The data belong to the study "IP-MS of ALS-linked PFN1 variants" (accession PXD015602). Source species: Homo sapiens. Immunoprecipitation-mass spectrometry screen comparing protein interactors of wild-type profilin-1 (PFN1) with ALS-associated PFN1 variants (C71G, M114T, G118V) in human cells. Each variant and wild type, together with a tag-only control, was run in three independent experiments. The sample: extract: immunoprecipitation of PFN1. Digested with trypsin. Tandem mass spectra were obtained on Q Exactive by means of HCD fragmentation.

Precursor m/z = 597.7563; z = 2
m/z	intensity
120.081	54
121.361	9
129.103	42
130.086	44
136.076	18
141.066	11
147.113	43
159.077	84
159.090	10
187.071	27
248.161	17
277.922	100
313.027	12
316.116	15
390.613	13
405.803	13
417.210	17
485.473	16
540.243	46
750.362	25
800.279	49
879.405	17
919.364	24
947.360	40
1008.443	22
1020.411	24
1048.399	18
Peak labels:
y1 +K	147.11
y2 +T	248.16
y5 +W[+31.9898]FH	750.36
y6 +E	879.41
y7 +E	1008.44
y8++ +A	540.24
b2 +DA	187.07
b3 +E	316.12
b7	947.36
b8 +T	1048.40
y1-H2O	129.10
y1-NH3	130.09
a2	159.08
a7	919.36
a8	1020.41
immonium F	120.08
immonium W	159.09
Putative peptide: DAEEW[+31.9898]FHTK - speculative, 35%